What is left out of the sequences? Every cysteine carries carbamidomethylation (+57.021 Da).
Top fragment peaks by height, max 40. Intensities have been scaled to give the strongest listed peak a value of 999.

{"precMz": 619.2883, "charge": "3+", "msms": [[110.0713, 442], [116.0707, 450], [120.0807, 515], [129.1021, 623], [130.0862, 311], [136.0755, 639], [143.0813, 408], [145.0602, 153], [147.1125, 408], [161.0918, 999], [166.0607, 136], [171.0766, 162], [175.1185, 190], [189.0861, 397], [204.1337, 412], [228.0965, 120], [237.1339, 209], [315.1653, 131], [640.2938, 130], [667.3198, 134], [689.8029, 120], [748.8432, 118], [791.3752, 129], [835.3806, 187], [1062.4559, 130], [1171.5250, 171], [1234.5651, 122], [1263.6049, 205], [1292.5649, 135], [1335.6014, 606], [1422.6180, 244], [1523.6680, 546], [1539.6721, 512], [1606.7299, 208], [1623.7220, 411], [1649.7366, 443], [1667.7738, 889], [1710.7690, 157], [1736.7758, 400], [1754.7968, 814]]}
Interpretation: TSGNYVTVIGHNLEEGK with a calcium ion in place of two protons (+37.947 Da); the site is not settled (0.90)
Neutral mass: 1854.843 Da
Labelled peaks: 110.0713 = Imm-H, 129.1021 = y1-H2O, 130.0862 = y1-NH3, 136.0755 = Imm-Y, 145.0602 = int SG, 147.1125 = y1, 161.0918 = a2, 171.0766 = b2-H2O, 189.0861 = b2, 204.1337 = y2, 228.0965 = b3-H2O, 315.1653 = y3-H2O, 667.3198 = y12++, 748.8432 = y13++, 1234.5651 = y11, 1523.6680 = b14, 1649.7366 = y15-H2O, 1667.7738 = y15, 1736.7758 = y16-H2O, 1754.7968 = y16

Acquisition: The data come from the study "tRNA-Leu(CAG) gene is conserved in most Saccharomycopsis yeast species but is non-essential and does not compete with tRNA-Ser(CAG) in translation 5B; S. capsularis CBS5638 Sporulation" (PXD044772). The sample originates from Saccharomycopsis capsularis. Cells from sporulation plates (YM agar, 25°C, 24 days) lysed and digested with LysC/trypsin using the Preomics iST kit, with or without iST column fractionation; C18 nanoLC (60 or 180 min) on Q Exactive, data-dependent top-12 HCD. Experimental condition: strain: CBS5638; material: cells; treatment: sporulation; time: 24 days; medium: YM agar. Proteolytic enzyme: trypsin. MS instrument: Q Exactive. Peaks come from MaxQuant's processed lists, in which most multiply charged fragments are given as 1+.